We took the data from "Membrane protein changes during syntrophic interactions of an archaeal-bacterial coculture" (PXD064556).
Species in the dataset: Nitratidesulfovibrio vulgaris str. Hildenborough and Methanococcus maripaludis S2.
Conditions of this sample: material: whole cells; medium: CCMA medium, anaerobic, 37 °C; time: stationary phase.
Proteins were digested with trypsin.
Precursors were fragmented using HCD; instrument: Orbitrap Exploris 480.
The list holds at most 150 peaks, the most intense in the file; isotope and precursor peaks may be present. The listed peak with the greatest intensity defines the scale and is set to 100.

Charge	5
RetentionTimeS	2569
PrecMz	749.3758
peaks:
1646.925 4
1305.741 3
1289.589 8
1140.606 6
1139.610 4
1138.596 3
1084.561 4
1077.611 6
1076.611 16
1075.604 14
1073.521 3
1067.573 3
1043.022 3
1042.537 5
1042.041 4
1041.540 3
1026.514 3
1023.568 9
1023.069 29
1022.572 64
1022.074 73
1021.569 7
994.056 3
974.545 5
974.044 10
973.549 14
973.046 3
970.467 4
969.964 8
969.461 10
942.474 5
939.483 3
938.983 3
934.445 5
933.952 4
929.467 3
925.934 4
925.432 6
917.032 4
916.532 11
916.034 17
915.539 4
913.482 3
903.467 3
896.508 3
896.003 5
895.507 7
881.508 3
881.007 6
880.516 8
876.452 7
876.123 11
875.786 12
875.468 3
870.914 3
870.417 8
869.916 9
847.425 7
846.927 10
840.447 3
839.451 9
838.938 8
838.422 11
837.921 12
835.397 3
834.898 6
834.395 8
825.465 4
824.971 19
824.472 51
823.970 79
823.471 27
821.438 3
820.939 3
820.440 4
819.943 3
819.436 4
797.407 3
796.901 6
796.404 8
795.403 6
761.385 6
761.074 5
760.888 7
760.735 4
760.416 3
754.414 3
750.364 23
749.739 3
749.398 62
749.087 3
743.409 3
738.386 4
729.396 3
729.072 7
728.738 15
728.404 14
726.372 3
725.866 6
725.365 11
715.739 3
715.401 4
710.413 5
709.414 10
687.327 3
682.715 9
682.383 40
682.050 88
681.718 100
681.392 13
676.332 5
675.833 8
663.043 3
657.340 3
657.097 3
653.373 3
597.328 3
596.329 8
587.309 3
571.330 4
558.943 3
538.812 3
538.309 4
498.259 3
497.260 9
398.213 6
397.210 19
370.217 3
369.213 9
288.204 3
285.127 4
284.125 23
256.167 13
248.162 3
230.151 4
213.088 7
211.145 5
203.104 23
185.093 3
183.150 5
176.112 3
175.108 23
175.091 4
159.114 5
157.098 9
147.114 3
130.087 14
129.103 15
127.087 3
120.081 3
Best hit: RAFRETLEDTMVAATLAQAGDYEGAKQILDESDK (very likely, 90%)
Mods: none; Calculated monoisotopic mass: 3741.8156 Da; Precursor mass error: +7.2 ppm; Matched intensity: 15%; Bonds covered: 11 of 33; Source protein: Response regulator (DVU_2966, Q726Z0); Protein positions: 118-151; Species: Nitratidesulfovibrio vulgaris; Neutral mass: 3741.843 Da
Peak labels: 120.08 -> imm F | 129.10 -> y1-18 | 130.09 -> y1-17 | 147.11 -> y1 | 175.09 -> y3^2 | 675.83 -> b11^2 | 676.33 -> b11^2 iso1 | 725.37 -> b12^2 | 725.87 -> b12^2 iso1 | 726.37 -> b12^2 iso2 | 760.89 -> b13^2 | 761.39 -> b13^2 iso1 | 796.40 -> b14^2 | 796.90 -> b14^2 iso1 | 797.41 -> b14^2 iso2 | 834.40 -> y15^2 | 834.90 -> y15^2 iso1 | 835.40 -> y15^2 iso2 | 837.92 -> b15-18^2 | 838.42 -> b15-18^2 iso1 | 846.93 -> b15^2 | 847.43 -> b15^2 iso1 | 869.92 -> y16^2 | 870.42 -> y16^2 iso1 | 870.91 -> y16^2 iso2 | 903.47 -> b16^2 | 925.43 -> y17-17^2 | 925.93 -> y17-17^2 iso1 | 929.47 -> y8-18 | 933.95 -> y17^2 | 934.45 -> y17^2 iso1 | 938.98 -> b17^2 | 939.48 -> b17^2 iso1 | 969.46 -> y18^2 | 969.96 -> y18^2 iso1 | 970.47 -> y18^2 iso2